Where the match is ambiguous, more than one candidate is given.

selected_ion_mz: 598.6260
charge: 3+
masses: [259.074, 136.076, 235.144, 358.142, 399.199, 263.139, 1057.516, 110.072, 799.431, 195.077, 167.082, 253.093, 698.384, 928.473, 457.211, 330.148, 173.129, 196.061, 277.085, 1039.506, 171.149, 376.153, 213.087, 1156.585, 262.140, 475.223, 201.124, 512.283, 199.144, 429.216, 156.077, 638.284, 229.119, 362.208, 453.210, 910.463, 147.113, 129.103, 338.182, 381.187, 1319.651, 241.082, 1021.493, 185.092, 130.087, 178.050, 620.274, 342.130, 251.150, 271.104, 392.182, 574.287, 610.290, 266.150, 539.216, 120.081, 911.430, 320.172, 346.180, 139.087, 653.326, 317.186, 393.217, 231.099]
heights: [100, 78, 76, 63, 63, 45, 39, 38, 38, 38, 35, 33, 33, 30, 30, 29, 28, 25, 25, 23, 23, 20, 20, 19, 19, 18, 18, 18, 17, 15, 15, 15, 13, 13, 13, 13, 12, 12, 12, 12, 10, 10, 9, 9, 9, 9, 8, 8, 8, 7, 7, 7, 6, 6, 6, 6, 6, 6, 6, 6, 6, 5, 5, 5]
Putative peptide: EM[Oxidation]VVYVEETVSLHDK
Estimated probability: 0.99
Runners-up: n/a
Formula: C78H124N18O28S | Precursor error: +0.5 ppm | Bond coverage: 12 of 14 | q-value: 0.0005
Annotated peaks: 110.072 immonium H; 129.103 y1-18; 130.087 y1-17; 136.076 immonium Y; 147.113 y1; 171.149 int VV-28; 173.129 int TV-28; 199.144 int VV; 201.124 int TV; 213.087 b2-64; 229.119 int VE; 231.099 int ET; 235.144 int VY-28; 251.150 int LH; 253.093 int HD; 259.074 b2-18; 262.140 y2; 263.139 int VY; 277.085 b2; 320.172 int SLH-18; 338.182 int SLH; 346.180 int M[Oxidation]VV; 358.142 b3-18; 362.208 int VVY; 376.153 b3; 381.187 y3-18; 392.182 int YVE; 399.199 y3; 453.210 int SLHD; 457.211 b4-18; 475.223 b4; 512.283 y4; 574.287 b5-64; 610.290 a5; 620.274 b5-18; 638.284 b5; 698.384 y6; 799.431 y7; 910.463 y8-18; 928.473 y8; 1039.506 y9-18; 1057.516 y9; 1156.585 y10; 1319.651 y11

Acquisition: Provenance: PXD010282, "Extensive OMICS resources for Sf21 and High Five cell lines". Species listed for the study: Spodoptera frugiperda and Trichoplusia ni. Conditions of this sample: strain: Sf21; material: cells; extract: tryptic peptides, high pH reversed-phase prefractionated; method: MaxQuant Andromeda peak list, HCD FTMS. Protease for the digest: trypsin. The peak lists were processed by MaxQuant, which moves fragments of known charge to their 1+ m/z.